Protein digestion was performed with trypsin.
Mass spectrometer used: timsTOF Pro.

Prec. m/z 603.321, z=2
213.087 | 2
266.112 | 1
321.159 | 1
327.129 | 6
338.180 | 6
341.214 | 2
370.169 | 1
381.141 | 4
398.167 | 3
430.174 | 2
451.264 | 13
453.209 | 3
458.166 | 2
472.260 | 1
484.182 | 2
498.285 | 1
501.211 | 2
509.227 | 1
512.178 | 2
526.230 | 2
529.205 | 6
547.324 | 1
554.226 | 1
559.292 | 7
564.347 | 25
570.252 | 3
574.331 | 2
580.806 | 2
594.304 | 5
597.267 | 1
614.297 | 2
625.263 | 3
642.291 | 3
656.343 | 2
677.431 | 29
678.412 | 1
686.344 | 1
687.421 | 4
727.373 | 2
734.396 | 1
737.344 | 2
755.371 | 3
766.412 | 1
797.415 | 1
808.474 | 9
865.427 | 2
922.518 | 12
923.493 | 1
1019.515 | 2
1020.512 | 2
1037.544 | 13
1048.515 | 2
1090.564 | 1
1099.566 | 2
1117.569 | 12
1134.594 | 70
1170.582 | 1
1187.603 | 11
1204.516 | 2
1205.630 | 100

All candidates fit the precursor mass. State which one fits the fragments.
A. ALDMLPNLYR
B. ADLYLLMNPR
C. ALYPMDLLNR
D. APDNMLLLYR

Final answer: D, APDNMLLLYR.

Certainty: confident
Identified fragments: 1205.630 -> precursor; 1134.594 -> y9; 677.431 -> y5; 564.347 -> y4; 451.264 -> y3; 1037.544 -> y8; 1117.569 -> y9-NH3; 922.518 -> y7; 808.474 -> y6; 559.292 -> y9-NH3²⁺; 529.205 -> b5; 327.129 -> int. PDN; 338.180 -> y2; 594.304 -> precursor-H2O²⁺; 381.141 -> b4-NH3; 398.167 -> b4; 642.291 -> b6; 625.263 -> b6-NH3; 755.371 -> b7; 512.178 -> b5-NH3; 1020.512 -> y8-NH3; 458.166 -> int. PDNM; 213.087 -> int. PD; 614.297 -> a6; 501.211 -> a5; 727.373 -> a7; 547.324 -> y4-NH3; 370.169 -> a4; 266.112 -> b3-H2O; 472.260 -> int. NMLL; 321.159 -> y2-NH3